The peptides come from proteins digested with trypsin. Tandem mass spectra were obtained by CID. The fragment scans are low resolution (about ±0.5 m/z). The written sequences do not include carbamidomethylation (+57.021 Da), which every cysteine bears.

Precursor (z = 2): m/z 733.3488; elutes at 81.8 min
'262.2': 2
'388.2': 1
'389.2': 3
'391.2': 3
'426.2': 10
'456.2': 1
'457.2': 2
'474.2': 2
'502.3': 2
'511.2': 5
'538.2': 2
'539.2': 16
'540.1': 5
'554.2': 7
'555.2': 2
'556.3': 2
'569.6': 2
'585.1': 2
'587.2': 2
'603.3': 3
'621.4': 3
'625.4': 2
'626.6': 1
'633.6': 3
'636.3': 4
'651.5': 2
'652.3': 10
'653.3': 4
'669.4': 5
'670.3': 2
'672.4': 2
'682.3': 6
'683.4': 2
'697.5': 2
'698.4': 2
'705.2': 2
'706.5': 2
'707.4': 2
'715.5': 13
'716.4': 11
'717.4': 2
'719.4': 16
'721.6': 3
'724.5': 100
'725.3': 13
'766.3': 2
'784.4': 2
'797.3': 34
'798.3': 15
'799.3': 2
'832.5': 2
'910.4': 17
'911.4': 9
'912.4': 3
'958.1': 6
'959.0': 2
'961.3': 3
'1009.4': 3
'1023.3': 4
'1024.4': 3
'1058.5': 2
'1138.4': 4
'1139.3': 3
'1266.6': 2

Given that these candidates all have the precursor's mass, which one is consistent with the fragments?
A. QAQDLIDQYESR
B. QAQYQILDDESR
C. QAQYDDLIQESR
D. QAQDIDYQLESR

The peptide is QAQDLIDQYESR (A).

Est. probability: 0.99
Interpreted peaks: precursor-H2O++ 724.5; y6 797.3; y7 910.4; b5-NH3 539.2; y6 isotope 798.3; b6-NH3 652.3; b4-NH3 426.2; y7 isotope 911.4; y4 554.2; y5 682.3; b5-NH3 isotope 540.1; y9 1138.4; b6-NH3 isotope 653.3; b8 912.4; y9 isotope 1139.3; y3 391.2; b5-H2O 538.2; y10 1266.6; b5 556.3; b9-NH3 1058.5; y4 isotope 555.2; b7 784.4; b7-H2O 766.3; y2 262.2; y5 isotope 683.4